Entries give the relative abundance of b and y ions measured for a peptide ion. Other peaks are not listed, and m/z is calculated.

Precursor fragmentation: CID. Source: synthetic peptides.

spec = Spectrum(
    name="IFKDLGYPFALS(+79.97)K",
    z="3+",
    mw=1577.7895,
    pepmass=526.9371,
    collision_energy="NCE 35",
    mz_array=np.array([261.16, 314.11, 323.15, 371.68, 419.23, 427.20, 453.21, 467.76, 481.72, 498.23, 504.28, 538.26, 541.29, 576.81, 617.37, 645.30, 659.83, 674.39, 716.85, 733.36, 742.35, 837.45, 962.44]),
    intensity_array=np.array([6, 2, 100, 42, 36, 3, 10, 9, 3, 9, 5, 1, 3, 2, 2, 17, 25, 8, 1, 14, 31, 50, 1]),
    annotation=["b2", "y2", "y5++", "y6++", "b7++", "y3", "y7++", "b8++", "y8++", "y4", "b4", "y9++", "b9++", "b10++", "b5", "y5", "y11++", "b6", "b12++", "y12++", "y6", "b7", "y8"]
)

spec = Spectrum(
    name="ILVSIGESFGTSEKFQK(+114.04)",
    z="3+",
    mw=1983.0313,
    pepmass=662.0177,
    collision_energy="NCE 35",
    mz_array=np.array([227.18, 261.16, 326.24, 389.21, 413.28, 519.76, 526.36, 536.28, 593.30, 636.81, 701.34, 712.42, 729.85, 786.39, 793.42, 798.42, 829.90, 862.45, 879.44, 880.45, 935.98]),
    intensity_array=np.array([9, 3, 3, 1, 2, 1, 4, 2, 1, 6, 3, 1, 41, 6, 1, 2, 19, 5, 57, 100, 3]),
    annotation=["b2", "y1", "b3", "y2", "b4", "y8++", "b5", "y3", "y9++", "y10++", "y11++", "b7", "y12++", "y13++", "y5", "b15++", "y14++", "b16++", "y15++", "y6", "y16++"]
)

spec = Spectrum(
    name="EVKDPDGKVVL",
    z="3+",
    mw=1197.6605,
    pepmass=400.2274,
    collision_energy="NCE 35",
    mz_array=np.array([132.10, 179.11, 229.12, 229.67, 231.17, 236.62, 258.18, 285.15, 342.66, 357.21, 364.22, 371.17, 458.33, 472.24, 484.76, 485.78, 515.36, 534.29, 535.32, 630.38, 727.43, 842.46]),
    intensity_array=np.array([7, 4, 34, 3, 1, 2, 2, 1, 20, 5, 19, 4, 3, 7, 18, 100, 14, 20, 10, 19, 4, 2]),
    annotation=["y1", "b3++", "b2", "y4++", "y2", "b4++", "y5++", "b5++", "b6++", "b3", "y7++", "b7++", "y4", "b4", "b9++", "y9++", "y5", "b10++", "y10++", "y6", "y7", "y8"]
)

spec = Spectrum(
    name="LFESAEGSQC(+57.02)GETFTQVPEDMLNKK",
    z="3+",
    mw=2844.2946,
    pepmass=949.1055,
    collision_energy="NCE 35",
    mz_array=np.array([389.25, 390.20, 439.23, 477.23, 487.75, 502.33, 537.29, 548.27, 601.32, 633.38, 651.84, 677.31, 725.37, 734.34, 748.40, 775.90, 821.37, 840.42, 868.93, 877.44, 974.50, 1012.97, 1056.49, 1073.57, 1085.00, 1109.46, 1149.52, 1166.48, 1185.04, 1201.62, 1228.56, 1293.08, 1295.52, 1302.67, 1350.10, 1366.61, 1396.57, 1449.74, 1550.79, 1644.68, 1871.81]),
    intensity_array=np.array([2, 8, 3, 4, 20, 3, 14, 5, 5, 12, 18, 14, 11, 8, 8, 15, 19, 11, 24, 27, 35, 11, 34, 7, 100, 8, 71, 6, 19, 8, 52, 68, 7, 4, 6, 8, 4, 2, 2, 2, 5]),
    annotation=["y3", "b3", "y7++", "b4", "y8++", "y4", "y9++", "b5", "y10++", "y5", "y11++", "b6", "y12++", "b7", "y6", "y13++", "b8", "y14++", "y15++", "y7", "y8", "y17++", "y18++", "y9", "y19++", "b10", "y20++", "b11", "y21++", "y10", "y22++", "y23++", "b12", "y11", "b24++", "y24++", "b13", "y12", "y13", "b15", "b17"]
)

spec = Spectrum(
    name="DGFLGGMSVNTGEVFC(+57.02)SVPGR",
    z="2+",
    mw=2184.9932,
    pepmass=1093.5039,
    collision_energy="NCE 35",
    mz_array=np.array([320.12, 329.19, 428.26, 490.23, 515.29, 547.25, 661.81, 675.32, 678.29, 711.35, 765.32, 822.39, 848.89, 864.39, 877.40, 921.46, 933.95, 978.43, 1007.48, 1035.99, 1050.50, 1079.48, 1107.53, 1136.50, 1208.57, 1265.55, 1322.62, 1364.62, 1421.68, 1508.72, 1511.68, 1639.76, 1671.71, 1696.78, 1753.80, 1758.75, 1857.81]),
    intensity_array=np.array([1, 41, 4, 1, 14, 2, 1, 44, 12, 1, 6, 56, 2, 9, 8, 30, 12, 8, 5, 5, 11, 14, 39, 3, 22, 14, 100, 27, 23, 51, 15, 10, 12, 7, 12, 8, 98]),
    annotation=["b3", "y3", "y4", "b5", "y5", "b6", "y12++", "y6", "b7", "y13++", "b8", "y7", "y16++", "b9", "y17++", "y8", "y18++", "b10", "y19++", "y20++", "y9", "b11", "y10", "b12", "y11", "b13", "y12", "b14", "y13", "y14", "b15", "y15", "b16", "y16", "y17", "b17", "b18"]
)

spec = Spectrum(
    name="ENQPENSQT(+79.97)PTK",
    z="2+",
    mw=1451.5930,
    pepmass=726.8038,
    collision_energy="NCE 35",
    mz_array=np.array([345.21, 372.15, 428.18, 469.20, 492.71, 526.23, 541.23, 598.25, 605.26, 654.29, 712.29, 741.32, 855.36, 984.40, 1081.46, 1306.49, 1323.56]),
    intensity_array=np.array([8, 11, 7, 7, 4, 27, 32, 12, 8, 11, 2, 28, 19, 6, 100, 2, 4]),
    annotation=["y3", "b3", "y7++", "b4", "y8++", "y4", "y9++", "b5", "y10++", "y5", "b6", "y6", "y7", "y8", "y9", "b11", "y11"]
)

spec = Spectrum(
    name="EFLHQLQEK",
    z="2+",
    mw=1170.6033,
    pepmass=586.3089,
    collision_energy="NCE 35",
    mz_array=np.array([259.15, 276.16, 277.12, 323.18, 328.16, 384.71, 390.20, 391.71, 404.21, 448.73, 513.26, 517.30, 521.79, 527.26, 645.36, 655.32, 768.40, 782.42, 895.50, 896.46, 1025.51, 1042.57]),
    intensity_array=np.array([13, 15, 23, 2, 1, 1, 6, 76, 17, 73, 9, 48, 49, 33, 79, 17, 22, 100, 30, 28, 31, 6]),
    annotation=["y4++", "y2", "b2", "y5++", "b5++", "b6++", "b3", "y6++", "y3", "b7++", "b8++", "y4", "y8++", "b4", "y5", "b5", "b6", "y6", "y7", "b7", "b8", "y8"]
)

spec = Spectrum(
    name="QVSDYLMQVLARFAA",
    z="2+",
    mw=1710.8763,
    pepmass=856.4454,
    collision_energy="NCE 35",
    mz_array=np.array([308.16, 464.26, 535.30, 641.85, 648.38, 699.37, 702.87, 706.34, 747.45, 776.40, 811.92, 837.38, 875.51, 965.44, 1064.51, 1177.59, 1248.63, 1404.73]),
    intensity_array=np.array([2, 22, 22, 1, 16, 3, 27, 2, 7, 41, 100, 2, 4, 3, 12, 15, 17, 8]),
    annotation=["y3", "y4", "y5", "y11++", "y6", "y12++", "b12++", "b6", "y7", "b13++", "b14++", "b7", "y8", "b8", "b9", "b10", "b11", "b12"]
)

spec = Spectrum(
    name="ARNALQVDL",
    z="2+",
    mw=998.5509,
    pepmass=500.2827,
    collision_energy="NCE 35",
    mz_array=np.array([228.15, 247.13, 327.69, 342.19, 346.20, 377.22, 413.23, 434.74, 474.26, 526.31, 587.34, 654.37, 753.44, 772.42, 868.46]),
    intensity_array=np.array([2, 37, 13, 2, 20, 19, 6, 100, 18, 28, 3, 48, 68, 2, 15]),
    annotation=["b2", "y2", "b6++", "b3", "y3", "b7++", "b4", "b8++", "y4", "b5", "y5", "b6", "b7", "y7", "b8"]
)

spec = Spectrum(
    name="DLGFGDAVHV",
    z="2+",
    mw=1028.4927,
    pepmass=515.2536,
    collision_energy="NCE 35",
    mz_array=np.array([229.12, 255.15, 286.14, 354.21, 372.69, 401.20, 425.25, 433.21, 456.71, 457.74, 490.23, 540.28, 597.30, 605.26, 676.29, 744.37, 775.36, 801.39, 912.42]),
    intensity_array=np.array([27, 10, 20, 5, 5, 10, 9, 37, 10, 12, 35, 9, 91, 13, 4, 24, 8, 100, 1]),
    annotation=["b2", "y2", "b3", "y3", "y7++", "y8++", "y4", "b4", "b9++", "y9++", "b5", "y5", "y6", "b6", "b7", "y7", "b8", "y8", "b9"]
)

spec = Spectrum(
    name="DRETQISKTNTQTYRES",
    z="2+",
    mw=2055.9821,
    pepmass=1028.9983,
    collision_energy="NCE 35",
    mz_array=np.array([554.26, 630.28, 655.30, 743.37, 783.36, 828.91, 830.40, 833.91, 884.41, 893.43, 911.96, 958.50, 971.48, 976.48, 998.45, 1099.50, 1173.59, 1227.60, 1314.63, 1402.69, 1427.71, 1555.77, 1656.82, 1785.86]),
    intensity_array=np.array([2, 3, 2, 5, 2, 1, 3, 1, 5, 2, 12, 6, 100, 33, 22, 7, 2, 3, 9, 2, 3, 2, 4, 2]),
    annotation=["y4", "b5", "y5", "b6", "y6", "y14++", "b7", "b14++", "y7", "y15++", "b15++", "b8", "y16++", "b16++", "y8", "y9", "b10", "y10", "y11", "b12", "y12", "y13", "y14", "y15"]
)

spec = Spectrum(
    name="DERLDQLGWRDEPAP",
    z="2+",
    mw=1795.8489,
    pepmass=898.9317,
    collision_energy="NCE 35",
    mz_array=np.array([401.18, 413.20, 514.26, 629.29, 635.32, 684.33, 692.83, 757.35, 776.90, 805.88, 841.42, 870.43, 927.45, 1040.52, 1113.53, 1168.57, 1269.63, 1283.60, 1384.66, 1396.69]),
    intensity_array=np.array([2, 2, 12, 25, 16, 4, 27, 20, 10, 2, 100, 9, 5, 4, 2, 16, 2, 1, 3, 1]),
    annotation=["b3", "y4", "b4", "b5", "b10++", "y6", "b11++", "b6", "y13++", "b13++", "y14++", "b7", "b8", "y9", "b9", "y10", "b10", "y11", "b11", "y12"]
)

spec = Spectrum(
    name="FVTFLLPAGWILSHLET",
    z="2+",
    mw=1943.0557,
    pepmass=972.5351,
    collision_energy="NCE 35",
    mz_array=np.array([348.19, 362.19, 499.25, 563.80, 586.28, 608.34, 699.37, 721.43, 725.41, 791.94, 798.94, 812.45, 818.48, 848.48, 849.47, 889.52, 899.00, 913.01, 946.54, 998.53, 1055.55, 1126.59, 1132.62, 1223.64, 1245.70, 1336.73, 1358.79, 1445.82, 1449.81, 1695.96, 1697.93]),
    intensity_array=np.array([1, 2, 2, 2, 4, 13, 4, 29, 1, 6, 2, 4, 2, 5, 6, 3, 8, 48, 2, 3, 6, 2, 3, 100, 3, 19, 3, 1, 4, 1, 1]),
    annotation=["b3", "y3", "y4", "y10++", "y5", "b5", "y6", "b6", "y13++", "b14++", "y14++", "y7", "b7", "b15++", "y15++", "b8", "y16++", "b16++", "b9", "y8", "y9", "y10", "b10", "y11", "b11", "y12", "b12", "b13", "y13", "b15", "y15"]
)